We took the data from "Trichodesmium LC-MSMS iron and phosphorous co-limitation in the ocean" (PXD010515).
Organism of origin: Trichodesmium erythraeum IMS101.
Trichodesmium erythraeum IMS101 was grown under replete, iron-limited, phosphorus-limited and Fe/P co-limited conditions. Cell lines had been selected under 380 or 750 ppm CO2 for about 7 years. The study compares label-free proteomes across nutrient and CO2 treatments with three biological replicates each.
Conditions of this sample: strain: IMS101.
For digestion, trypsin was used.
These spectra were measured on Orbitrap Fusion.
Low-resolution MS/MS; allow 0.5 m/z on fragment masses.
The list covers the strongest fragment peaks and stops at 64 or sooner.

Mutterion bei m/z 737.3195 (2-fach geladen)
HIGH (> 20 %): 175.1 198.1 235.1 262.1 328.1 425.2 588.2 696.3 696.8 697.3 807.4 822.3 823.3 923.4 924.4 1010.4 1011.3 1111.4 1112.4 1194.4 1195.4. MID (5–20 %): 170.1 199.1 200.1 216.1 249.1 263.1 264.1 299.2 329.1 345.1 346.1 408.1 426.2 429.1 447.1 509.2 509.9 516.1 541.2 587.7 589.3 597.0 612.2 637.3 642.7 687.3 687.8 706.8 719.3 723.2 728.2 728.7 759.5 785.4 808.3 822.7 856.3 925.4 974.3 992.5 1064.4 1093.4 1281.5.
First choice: QSM[Oxidation]TSTSFYYSR
Match confidence: 99%
Mods: oxidation on M3 | Elemental formula: C63H92N16O23S | Calculated mass: 1472.6242 Da
Assigned peaks:
| m/z | ion |
|---|---|
| 175.1 | y1 |
| 262.1 | y2 |
| 425.2 | y3 |
| 588.2 | y4 |
| 822.3 | y6 |
| 923.4 | y7 |
| 1010.4 | y8 |
| 1111.4 | y9 |
| 216.1 | b2 |
| 408.1 | y3-NH3 |
| 1093.4 | y9-H2O |
| 198.1 | b2-H2O |
| 345.1 | b3-H2O |
| 346.1 | b3-NH3 |
| 447.1 | b4-NH3 |
| 1194.4 | b10-H2O |
| 1281.5 | b11-H2O |
| 728.2 | precursor-H2O^2+ |
| 426.2 | y3 isotope |
| 589.3 | y4 isotope |
| 924.4 | y7 isotope |
| 1011.3 | y8 isotope |
| 1112.4 | y9 isotope |